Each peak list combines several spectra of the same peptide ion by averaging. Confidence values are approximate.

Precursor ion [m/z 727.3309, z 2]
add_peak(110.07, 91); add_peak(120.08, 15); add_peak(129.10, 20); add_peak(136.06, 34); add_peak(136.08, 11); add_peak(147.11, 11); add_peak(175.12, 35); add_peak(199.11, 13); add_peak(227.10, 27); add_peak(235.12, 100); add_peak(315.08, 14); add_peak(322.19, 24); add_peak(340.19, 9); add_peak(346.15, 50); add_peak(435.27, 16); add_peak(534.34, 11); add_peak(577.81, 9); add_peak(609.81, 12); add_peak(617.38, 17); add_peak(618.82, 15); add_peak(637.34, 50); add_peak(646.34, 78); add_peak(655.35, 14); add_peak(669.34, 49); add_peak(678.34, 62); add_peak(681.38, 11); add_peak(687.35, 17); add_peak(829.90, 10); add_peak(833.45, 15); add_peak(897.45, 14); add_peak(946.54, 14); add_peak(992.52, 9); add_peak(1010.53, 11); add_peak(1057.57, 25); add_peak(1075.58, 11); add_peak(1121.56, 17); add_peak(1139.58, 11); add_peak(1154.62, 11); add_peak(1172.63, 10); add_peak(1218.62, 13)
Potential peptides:
  HPELT[+79.9663]DM[+15.9949]VIFR	99%
Theoretical neutral mass: 1452.6473 Da | Share of listed intensity explained: 54% | Cleavages seen: 6 of 10 | Protein: Isocitrate dehydrogenase [NADP] (icd, P08200) | Protein positions: 143-153 | Organism: Escherichia coli | Stretches of unproven order: H1-P2, E3-D6
Ion assignments: b2 (235.12), imm H (110.07), p-98(2+) (678.34), b3-18 (346.15), y1 (175.12), PE internal (227.10), y2 (322.19), y5-64 (617.38), y9-98 (1121.56), y3 (435.27), imm F (120.08), PE-28 internal (199.11), y10-98 (1218.62), y10-98(2+) (609.81), y4 (534.34), y5 (681.38), PEL internal (340.19), y8-98 (992.52)

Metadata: Sample: Escherichia coli. The peptide ions were fragmented by HCD.